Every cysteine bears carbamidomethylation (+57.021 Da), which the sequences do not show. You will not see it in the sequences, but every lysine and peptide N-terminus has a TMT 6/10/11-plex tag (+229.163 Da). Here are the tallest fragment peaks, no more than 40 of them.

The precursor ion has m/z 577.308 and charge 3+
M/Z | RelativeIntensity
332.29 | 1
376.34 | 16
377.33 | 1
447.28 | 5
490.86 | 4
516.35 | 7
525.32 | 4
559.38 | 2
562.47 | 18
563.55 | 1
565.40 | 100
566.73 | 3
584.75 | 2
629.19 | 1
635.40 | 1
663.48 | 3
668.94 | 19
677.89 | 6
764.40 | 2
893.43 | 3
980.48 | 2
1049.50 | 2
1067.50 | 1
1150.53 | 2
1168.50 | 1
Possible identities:
- EIYEESSTWK (near certain)
Mods: only the fixed ones; Protein match: Molybdopterin synthase catalytic subunit (MOCS2, O96007); Location: 168-177; Species: Homo sapiens
Identified fragments:
376.34: y1
562.47: y2
663.48: y3
635.40: b3
764.40: b4
893.43: b5
447.28: b5(2+)
980.48: b6
490.86: b6(2+)
1067.50: b7
1168.50: b8
525.32: b7-H2O(2+)
668.94: b9-H2O(2+)
377.33: y1+i
563.55: y2+i

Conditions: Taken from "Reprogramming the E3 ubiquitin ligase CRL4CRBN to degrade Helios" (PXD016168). This one is from Homo sapiens. Conditions of this sample: run type: fraction series; strain: Jurkat; material: cells; health: T-cell acute lymphoblastic leukemia cell line; time: 4 hours; tmt channels: vehicle (DMSO) x3, ALV1 1 µM, ALV2 1 µM; fraction: 3. The digestion used trypsin. Instrument used: Orbitrap Fusion Lumos. Fragmentation used: CID. Low-resolution MS/MS; allow 0.5 m/z on fragment masses.